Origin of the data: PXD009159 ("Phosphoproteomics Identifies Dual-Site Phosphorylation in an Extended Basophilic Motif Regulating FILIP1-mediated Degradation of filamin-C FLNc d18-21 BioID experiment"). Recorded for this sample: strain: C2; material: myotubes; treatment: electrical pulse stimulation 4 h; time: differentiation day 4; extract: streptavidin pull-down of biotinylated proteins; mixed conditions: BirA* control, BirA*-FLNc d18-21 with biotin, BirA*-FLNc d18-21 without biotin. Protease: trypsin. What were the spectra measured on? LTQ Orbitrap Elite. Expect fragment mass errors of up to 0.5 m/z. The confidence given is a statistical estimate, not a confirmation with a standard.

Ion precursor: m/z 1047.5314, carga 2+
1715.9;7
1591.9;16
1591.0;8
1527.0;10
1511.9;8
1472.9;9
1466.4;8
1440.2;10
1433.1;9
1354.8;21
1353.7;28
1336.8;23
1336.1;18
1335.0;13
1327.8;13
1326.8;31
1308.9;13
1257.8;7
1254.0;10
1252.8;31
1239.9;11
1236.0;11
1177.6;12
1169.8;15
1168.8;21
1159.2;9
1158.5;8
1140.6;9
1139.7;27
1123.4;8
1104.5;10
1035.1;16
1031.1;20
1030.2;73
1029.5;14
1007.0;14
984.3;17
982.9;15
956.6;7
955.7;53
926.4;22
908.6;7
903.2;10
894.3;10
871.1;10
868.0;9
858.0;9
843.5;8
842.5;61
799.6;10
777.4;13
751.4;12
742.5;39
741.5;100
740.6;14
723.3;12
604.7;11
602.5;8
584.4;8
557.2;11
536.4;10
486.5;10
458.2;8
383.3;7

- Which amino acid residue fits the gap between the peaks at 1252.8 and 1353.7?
  Difference 100.9, in line with threonine (T) (residue mass 101.0).

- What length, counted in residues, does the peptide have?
  The peptide is 19 residues long.

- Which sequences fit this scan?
  MVWSTYSANVLTPSATVTR(+10.01) (firm)

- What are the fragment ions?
  486.5  y4
557.2  y5
741.5  y7
842.5  y8
955.7  y9
1168.8  y11
1239.9  y12
1326.8  y13
1591.0  y15
926.4  b8
1139.7  b10
1252.8  b11
1353.7  b12
1308.9  y13-H2O
1472.9  y14-NH3
908.6  b8-H2O
1336.8  b12-NH3
1591.9  b15-NH3
740.6  a6
742.5  y7 13C
843.5  y8 13C
956.6  y9 13C
1140.6  b10 13C
1169.8  y11 13C
1254.0  b11 13C
1327.8  y13 13C
1354.8  b12 13C

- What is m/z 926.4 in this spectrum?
  For m/z 926.4, the assignment is b8: the first 8 residues (MVWSTYSA), charge 1+.